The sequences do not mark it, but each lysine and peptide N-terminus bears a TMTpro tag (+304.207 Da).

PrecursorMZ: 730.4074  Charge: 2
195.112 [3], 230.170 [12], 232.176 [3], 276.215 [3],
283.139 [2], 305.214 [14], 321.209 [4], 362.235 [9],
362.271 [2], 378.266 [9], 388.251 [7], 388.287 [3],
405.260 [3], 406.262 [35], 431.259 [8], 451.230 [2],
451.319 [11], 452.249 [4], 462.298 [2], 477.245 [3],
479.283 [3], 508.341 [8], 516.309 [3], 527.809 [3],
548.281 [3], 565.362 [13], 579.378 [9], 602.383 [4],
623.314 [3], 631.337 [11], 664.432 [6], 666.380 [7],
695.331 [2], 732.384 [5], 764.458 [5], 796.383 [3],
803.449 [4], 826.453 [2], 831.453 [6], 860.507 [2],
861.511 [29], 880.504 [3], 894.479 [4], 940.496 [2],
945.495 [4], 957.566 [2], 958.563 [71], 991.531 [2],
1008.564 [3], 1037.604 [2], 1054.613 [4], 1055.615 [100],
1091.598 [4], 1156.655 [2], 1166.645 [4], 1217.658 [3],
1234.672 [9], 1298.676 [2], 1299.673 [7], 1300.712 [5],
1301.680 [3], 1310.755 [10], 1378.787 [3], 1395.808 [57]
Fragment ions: intact tag 305.214; y2 565.362; y1 451.319; b3-CH4SO 631.337; y3 664.432; b5-CH4SO 831.453; b4-CH4SO 732.384; b1 452.249; b6-CH4SO 945.495; y5 880.504; y6 1008.564; b2-CH4SO 516.309; b4 796.383; y6-NH3 991.531; b3 695.331
Peptide call: M[Oxidation]QDTVNK (90%)
Error: +0.3 ppm
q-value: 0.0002
Taxon: Mus musculus

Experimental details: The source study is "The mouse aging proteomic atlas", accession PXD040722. The sample was taken from Mus musculus. Sample conditions: strain: C57BL/6J; genotype: wild type; mixed in run: ages 6, 15, 24 and 30 months. The enzyme used for digestion was trypsin. Spectrometer: Orbitrap Fusion Lumos.